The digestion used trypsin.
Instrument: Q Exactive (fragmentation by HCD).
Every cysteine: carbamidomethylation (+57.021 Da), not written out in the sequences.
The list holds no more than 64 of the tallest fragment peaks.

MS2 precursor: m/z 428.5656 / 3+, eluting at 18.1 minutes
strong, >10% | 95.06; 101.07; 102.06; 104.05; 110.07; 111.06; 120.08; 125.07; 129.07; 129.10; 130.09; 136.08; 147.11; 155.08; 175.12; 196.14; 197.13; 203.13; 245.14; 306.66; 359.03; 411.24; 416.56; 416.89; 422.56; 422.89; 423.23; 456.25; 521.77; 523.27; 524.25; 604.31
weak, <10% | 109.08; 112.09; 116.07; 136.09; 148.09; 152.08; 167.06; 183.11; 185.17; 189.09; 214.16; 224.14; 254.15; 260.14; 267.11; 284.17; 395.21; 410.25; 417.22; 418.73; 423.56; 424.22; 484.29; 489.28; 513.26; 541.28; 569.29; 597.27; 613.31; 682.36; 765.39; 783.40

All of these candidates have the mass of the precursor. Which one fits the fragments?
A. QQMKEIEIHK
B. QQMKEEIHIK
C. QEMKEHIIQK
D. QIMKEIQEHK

Candidate D. Number of matched b and y ions: 3 for A, 2 for B, 2 for C and 7 for D.

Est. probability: 0.99
Assignments: y1+ 147.11; y2+ 284.17; y4+ 541.28; y6+ 783.40; y7++ 456.25; y8++ 521.77; b9++ 569.29; y1-H2O+ 129.10; y1-NH3+ 130.09; y3-H2O+ 395.21; y4-H2O+ 523.27; y4-NH3+ 524.25; y6-H2O+ 765.39; y8-NH3++ 513.26; b2-H2O+ 224.14; b5-NH3+ 613.31; b5-H2O++ 306.66; a1+ 101.07; a2+ 214.16; prec-H2O+++ 422.56; prec-NH3+++ 422.89; E immonium 102.06; M immonium 104.05; H immonium 110.07; prec-NH3+++ M+1 423.23